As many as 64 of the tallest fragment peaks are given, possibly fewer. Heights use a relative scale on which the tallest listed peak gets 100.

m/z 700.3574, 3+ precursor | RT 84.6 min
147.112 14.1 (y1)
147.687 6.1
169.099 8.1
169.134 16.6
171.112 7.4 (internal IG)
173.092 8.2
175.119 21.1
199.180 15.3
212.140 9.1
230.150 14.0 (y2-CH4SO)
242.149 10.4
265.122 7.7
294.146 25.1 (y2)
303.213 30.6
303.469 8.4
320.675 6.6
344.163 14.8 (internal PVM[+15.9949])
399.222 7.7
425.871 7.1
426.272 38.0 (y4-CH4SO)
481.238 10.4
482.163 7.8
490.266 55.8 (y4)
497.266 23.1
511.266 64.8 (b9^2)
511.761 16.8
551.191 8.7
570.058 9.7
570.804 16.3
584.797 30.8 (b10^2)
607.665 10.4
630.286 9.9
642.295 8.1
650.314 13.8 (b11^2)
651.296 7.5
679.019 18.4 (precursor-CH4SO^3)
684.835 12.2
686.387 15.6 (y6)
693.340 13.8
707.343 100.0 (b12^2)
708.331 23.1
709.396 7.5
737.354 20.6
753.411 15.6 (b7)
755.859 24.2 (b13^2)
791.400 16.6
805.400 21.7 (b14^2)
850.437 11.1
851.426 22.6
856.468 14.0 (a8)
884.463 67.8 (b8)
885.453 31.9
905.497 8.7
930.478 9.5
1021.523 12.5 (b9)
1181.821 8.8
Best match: RPESIIGMHFMNPVPVM[+15.9949]K (99%)
Molecular formula: C93H151N25O24S3; Monoisotopic mass: 2098.0526 Da; Intensity explained: 54%; Cleavages seen: 10 of 17; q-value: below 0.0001; From protein: 3-hydroxybutyryl-CoA dehydrogenase (BATR1942_10385, A0ABM5LYR4); Residues: 132-149; Species: Bacillus atrophaeus

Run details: Organism(s): Bacillus atrophaeus ATCC 9372. The sample: strain: ATCC 9372; material: spores; extract: SDS-PAGE single band, trypsin digest. Digestion enzyme: trypsin. Instrument used: Q Exactive HF.